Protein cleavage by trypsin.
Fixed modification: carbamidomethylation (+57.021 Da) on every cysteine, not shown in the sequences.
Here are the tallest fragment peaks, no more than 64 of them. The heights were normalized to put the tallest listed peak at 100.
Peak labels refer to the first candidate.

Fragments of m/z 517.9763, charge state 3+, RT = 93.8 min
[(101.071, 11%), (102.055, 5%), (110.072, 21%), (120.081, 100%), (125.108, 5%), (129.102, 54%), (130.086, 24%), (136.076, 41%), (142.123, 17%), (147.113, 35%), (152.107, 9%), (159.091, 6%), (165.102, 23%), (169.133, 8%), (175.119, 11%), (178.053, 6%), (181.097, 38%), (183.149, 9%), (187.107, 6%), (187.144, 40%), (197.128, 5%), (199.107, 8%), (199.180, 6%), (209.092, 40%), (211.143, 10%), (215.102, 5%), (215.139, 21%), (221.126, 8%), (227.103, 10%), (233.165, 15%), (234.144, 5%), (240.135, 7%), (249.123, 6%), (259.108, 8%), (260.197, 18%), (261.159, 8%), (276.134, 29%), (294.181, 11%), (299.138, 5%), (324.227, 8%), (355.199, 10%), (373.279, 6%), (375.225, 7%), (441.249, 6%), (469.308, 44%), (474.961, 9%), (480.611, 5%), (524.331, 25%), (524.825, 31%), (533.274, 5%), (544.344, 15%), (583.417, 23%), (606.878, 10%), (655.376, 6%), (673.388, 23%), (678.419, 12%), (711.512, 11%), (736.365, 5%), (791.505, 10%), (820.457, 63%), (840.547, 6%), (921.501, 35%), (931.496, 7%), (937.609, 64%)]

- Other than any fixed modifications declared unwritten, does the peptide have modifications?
  None.

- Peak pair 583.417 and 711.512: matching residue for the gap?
  The gap amounts to 128.095; the matching residue is lysine (K) at residue mass 128.095.

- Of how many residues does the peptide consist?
  The peptide has 13 residues.

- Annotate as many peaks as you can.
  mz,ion
147.113,y1
260.197,y2
373.279,y3
187.144,y3++
583.417,y5
711.512,y6
840.547,y7
937.609,y8
469.308,y8++
606.878,y10++
474.961,y12+++
227.103,b2
129.102,y1-H2O
130.086,y1-NH3
524.331,y9-H2O++
524.825,y9-NH3++
209.092,b2-H2O
102.055,a1
199.107,a2
183.149,int PI-CO
211.143,int PI
233.165,int IF-CO
261.159,int IF
276.134,int FQ
324.227,int PII
355.199,int PEK
678.419,int PEKPII
101.071,Imm-Q
120.081,Imm-F

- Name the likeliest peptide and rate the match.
  1. EPIFQPEKPIILK, probability 0.99